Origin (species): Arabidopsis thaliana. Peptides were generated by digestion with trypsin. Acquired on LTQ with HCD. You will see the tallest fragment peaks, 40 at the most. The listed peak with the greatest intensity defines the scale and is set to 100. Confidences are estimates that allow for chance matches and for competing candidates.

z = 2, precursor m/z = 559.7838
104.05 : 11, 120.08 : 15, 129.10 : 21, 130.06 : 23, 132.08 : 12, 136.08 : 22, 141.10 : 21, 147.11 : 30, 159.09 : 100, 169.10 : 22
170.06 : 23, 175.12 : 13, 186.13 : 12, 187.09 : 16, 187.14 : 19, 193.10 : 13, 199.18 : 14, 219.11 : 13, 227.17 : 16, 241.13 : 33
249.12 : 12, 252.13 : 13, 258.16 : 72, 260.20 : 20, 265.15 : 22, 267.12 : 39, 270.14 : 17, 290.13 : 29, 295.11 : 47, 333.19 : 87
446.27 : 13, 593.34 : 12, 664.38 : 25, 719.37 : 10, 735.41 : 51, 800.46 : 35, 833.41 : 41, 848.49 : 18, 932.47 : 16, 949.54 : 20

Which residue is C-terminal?
It is lysine (K).

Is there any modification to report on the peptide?
Modifications to report: none.

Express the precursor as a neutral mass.
1117.553 Da; that is (m/z − 1.00728) times 2.

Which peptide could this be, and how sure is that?
WVNGTWDLK 98%

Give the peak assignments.
129.10 = y1-H2O | 147.11 = y1 | 159.09 = Imm-W | 258.16 = a2 | 260.20 = y2 | 719.37 = y6 | 833.41 = y7 | 932.47 = y8

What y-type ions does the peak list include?
y1, y2, y6, y7 and y8.

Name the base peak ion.
That peak, m/z 159.09, is Imm-W: the immonium ion of tryptophan.

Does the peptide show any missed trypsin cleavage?
Missed sites: 0.